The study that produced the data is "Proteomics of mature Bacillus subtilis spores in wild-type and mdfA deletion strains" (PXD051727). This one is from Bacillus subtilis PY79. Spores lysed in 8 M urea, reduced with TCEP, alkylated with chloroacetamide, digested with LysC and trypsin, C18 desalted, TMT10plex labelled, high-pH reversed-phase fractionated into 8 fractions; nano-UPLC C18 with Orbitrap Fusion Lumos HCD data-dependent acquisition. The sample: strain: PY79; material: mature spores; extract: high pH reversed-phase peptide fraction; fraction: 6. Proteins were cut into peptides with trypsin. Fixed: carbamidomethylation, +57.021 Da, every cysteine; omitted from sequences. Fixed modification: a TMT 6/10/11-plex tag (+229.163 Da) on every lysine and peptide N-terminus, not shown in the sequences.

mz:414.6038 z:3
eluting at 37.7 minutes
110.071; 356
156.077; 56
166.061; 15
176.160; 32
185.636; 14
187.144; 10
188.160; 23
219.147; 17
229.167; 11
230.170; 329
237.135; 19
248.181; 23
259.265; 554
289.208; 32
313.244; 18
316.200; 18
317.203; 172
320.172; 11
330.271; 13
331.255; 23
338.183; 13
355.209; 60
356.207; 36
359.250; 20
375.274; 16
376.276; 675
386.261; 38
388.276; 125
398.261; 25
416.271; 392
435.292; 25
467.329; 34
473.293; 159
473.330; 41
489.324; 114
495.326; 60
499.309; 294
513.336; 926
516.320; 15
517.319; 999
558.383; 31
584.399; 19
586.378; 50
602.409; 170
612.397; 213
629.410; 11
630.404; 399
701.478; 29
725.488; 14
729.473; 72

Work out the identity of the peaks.
imm. H: 110.071
intact tag: 230.170
int(VH): 237.135
a1: 289.208
b1: 317.203
y1-NH3: 359.250
y1: 376.276
a2: 388.276
b2-H2O: 398.261
b2: 416.271
a3: 489.324
y2-H2O: 495.326
b3-H2O: 499.309
y2: 513.336
b3: 517.319
a4: 602.409
b4: 630.404
a5: 701.478
y4: 725.488
b5: 729.473

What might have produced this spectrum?
SVTLVHK 0.99

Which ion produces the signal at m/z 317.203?
m/z 317.203 is assigned as b1, that is, the first residue (S), charge 1+.

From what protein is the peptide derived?
Isocitrate dehydrogenase [NADP] (icd, P39126), residues 215 to 221.